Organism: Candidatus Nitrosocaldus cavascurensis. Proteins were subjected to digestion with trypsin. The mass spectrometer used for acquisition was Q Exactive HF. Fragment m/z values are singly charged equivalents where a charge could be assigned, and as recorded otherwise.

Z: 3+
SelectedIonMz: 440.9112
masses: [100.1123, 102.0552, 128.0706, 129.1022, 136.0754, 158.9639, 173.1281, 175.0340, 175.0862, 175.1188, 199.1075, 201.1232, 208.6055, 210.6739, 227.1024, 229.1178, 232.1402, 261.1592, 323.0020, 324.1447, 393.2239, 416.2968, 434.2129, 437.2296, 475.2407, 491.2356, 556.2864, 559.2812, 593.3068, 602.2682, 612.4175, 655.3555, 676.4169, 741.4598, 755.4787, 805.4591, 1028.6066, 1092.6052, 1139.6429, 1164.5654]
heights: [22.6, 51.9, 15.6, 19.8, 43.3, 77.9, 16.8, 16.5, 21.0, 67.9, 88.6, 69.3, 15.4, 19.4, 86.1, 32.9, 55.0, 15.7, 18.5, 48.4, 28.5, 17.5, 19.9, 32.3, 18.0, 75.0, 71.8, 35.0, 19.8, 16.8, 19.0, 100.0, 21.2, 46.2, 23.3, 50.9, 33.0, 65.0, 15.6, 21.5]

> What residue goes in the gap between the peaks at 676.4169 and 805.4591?
The distance between the peaks is 129.0422, which fits the residue mass of glutamate (E), 129.0426.

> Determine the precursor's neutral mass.
It comes to 1319.712 Da, via (m/z − 1.00728) × 3.

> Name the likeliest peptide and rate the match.
VESSIEM[Oxidation]LLKR (99%)

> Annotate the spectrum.
201.12 a2, 175.12 y1, 1092.61 y9, 102.06 imm. E, 805.46 y6, 741.46 y6-64, 1028.61 y9-64, 229.12 b2, 676.42 y5, 612.42 y5-64, 416.30 y3

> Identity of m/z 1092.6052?
The ion observed at m/z 1092.6052 is y9. It represents the last 9 residues (SSIEMLLKR), charge 1+.

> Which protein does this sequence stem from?
Protein translocase subunit SecY (secY, A0A2K5AP63), residues 399 to 409.

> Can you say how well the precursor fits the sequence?
Error in ppm: -0.1 (calculated m/z 440.9112).

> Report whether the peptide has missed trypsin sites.
Yes; the enzyme missed 1, after K10.